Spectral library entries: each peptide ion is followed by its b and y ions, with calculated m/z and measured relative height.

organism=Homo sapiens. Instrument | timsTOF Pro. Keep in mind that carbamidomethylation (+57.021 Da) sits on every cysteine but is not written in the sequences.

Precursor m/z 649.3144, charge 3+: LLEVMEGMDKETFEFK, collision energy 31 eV
356.218 70 b3
616.287 89 y10++
671.340 70 y5
680.808 62 y11++
746.328 100 y12++
795.863 72 y13++
860.384 91 y14++
916.926 60 y15++
928.477 50 y7
1174.545 42 y9
1231.566 60 y10
1360.609 47 y11

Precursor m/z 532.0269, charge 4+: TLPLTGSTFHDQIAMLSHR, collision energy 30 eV
312.178 43 y2
399.210 58 y3
512.294 43 y4
585.793 18 b11++
604.304 93 y10++
643.334 45 y5
677.838 64 y11++
706.364 12 b13++
714.372 37 y6
800.388 56 y14++
827.456 68 y7
850.912 100 y15++
907.454 42 y16++
907.461 33 b17++
955.514 25 y8
1070.541 53 y9
1207.600 31 y10

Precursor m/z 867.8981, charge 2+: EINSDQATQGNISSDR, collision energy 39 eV
357.177 35 b3
377.178 58 y3
464.210 100 y4
559.236 47 b5
577.294 77 y5
687.294 65 b6
691.337 40 y6
748.358 65 y7
758.332 56 b7
859.379 53 b8
876.417 84 y8
977.465 33 y9
1048.502 29 y10
1158.502 38 b11
1176.560 12 y11
1271.586 31 b12
1291.587 12 y12
1378.619 11 y13

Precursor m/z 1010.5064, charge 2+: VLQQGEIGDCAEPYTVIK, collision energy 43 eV
469.277 86 b4
655.341 37 b6
720.429 100 y6
768.425 66 b7
849.472 76 y7
920.509 64 y8
940.473 59 b9
1080.539 31 y9
1252.588 53 y11
1300.584 33 b12
1494.714 35 y13

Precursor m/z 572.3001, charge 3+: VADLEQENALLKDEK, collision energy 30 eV
276.155 42 y2
391.182 44 y3
519.277 44 y4
594.317 33 y10++
632.361 29 y5
658.838 42 y11++
715.380 100 y12++
745.445 34 y6
808.412 30 y14++
816.483 58 y7
899.411 25 b8
930.525 7 y8
1059.568 19 y9
1187.627 28 y10
1316.669 35 y11

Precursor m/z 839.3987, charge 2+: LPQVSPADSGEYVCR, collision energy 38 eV
339.203 24 b3
434.218 61 y3
438.271 59 b4
525.303 51 b5
597.281 31 y4
693.393 15 b7
726.324 16 y5
783.345 66 y6
808.420 47 b8
870.377 34 y7
985.404 27 y8
1056.442 25 y9
1153.494 69 y10
1240.526 100 y11
1339.595 32 y12
1467.653 41 y13

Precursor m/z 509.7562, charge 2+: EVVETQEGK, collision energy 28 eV
229.118 62 b2
333.177 67 y3
461.235 44 y4
562.283 49 y5
691.326 38 y6
790.394 100 y7

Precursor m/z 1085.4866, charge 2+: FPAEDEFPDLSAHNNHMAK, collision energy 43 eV
349.190 41 y3
689.278 70 b6
836.346 100 b7
1319.579 60 b12
1334.627 64 y12